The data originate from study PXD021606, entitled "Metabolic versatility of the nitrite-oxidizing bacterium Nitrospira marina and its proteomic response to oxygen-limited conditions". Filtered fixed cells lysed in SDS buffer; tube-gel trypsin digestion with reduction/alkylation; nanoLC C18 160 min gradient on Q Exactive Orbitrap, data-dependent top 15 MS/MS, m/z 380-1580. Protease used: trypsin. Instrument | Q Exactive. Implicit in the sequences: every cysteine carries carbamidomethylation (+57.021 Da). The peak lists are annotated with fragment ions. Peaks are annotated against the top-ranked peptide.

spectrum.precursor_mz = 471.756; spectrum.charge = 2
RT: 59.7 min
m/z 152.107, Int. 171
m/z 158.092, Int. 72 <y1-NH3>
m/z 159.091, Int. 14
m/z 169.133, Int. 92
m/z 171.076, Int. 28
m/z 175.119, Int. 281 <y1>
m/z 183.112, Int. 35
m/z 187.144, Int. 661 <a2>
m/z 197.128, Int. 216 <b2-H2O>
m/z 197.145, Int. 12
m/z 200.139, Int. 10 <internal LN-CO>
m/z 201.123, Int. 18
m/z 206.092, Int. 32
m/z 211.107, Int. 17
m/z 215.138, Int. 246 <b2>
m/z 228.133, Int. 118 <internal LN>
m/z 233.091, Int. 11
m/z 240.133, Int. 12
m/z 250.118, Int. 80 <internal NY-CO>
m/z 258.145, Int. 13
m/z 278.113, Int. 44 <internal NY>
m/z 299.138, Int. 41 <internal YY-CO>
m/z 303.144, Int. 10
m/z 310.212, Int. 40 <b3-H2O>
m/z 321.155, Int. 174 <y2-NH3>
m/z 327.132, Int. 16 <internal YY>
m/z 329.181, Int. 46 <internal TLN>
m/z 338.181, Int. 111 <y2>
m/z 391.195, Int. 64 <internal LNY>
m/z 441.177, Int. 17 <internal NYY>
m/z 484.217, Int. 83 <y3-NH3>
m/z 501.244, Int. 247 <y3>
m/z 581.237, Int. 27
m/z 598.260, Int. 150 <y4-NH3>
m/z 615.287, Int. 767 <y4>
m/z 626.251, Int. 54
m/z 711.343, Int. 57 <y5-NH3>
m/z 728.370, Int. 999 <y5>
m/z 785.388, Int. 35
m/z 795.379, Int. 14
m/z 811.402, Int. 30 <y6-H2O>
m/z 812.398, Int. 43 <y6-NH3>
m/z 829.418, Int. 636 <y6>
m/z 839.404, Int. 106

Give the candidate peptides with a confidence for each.
1. LTLNYYR [0.99]

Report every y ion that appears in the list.
y1, y2, y3, y4, y5 and y6.

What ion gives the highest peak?
The peak at m/z 728.370 comes from y5, that is, the last 5 residues (LNYYR), charge 1+.

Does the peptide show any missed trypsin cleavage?
No, none.

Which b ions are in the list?
b2.